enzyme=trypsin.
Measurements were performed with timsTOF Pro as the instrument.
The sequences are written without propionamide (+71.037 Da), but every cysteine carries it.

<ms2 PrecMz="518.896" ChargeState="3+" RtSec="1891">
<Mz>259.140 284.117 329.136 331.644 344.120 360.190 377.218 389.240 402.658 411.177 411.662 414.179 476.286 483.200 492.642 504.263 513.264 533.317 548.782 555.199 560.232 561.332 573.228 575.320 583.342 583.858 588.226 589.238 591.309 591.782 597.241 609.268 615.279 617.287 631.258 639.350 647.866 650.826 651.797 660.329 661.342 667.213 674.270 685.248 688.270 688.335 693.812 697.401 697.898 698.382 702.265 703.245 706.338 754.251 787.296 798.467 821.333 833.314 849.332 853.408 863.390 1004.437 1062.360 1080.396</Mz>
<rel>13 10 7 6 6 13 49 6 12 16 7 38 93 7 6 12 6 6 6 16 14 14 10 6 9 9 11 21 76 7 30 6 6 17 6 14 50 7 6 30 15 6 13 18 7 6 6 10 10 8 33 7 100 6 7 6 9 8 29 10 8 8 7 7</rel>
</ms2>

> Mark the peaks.
259.140 -> y2-17; 360.190 -> y3-17; 377.218 -> y3; 414.179 -> b3; 476.286 -> y4; 555.199 -> internal-EHCN; 560.232 -> a4; 573.228 -> internal-HCNF; 588.226 -> b4; 591.309 -> y5; 631.258 -> b10-18^2; 674.270 -> a5; 685.248 -> b5-17; 688.335 -> y6-18; 702.265 -> b5; 706.338 -> y6; 849.332 -> b6; 853.408 -> y7; 1062.360 -> b8-17

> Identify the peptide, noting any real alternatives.
FEHCNFN(deam)DVTTR
Conf.: 0.99
Could also be: none

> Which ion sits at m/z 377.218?
You are looking at y3 at m/z 377.218, which corresponds to the last 3 residues (TTR), charge 1+.

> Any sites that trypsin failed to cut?
It has none.

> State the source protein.
CD59 glycoprotein (CD59, P13987), residues 67 to 78.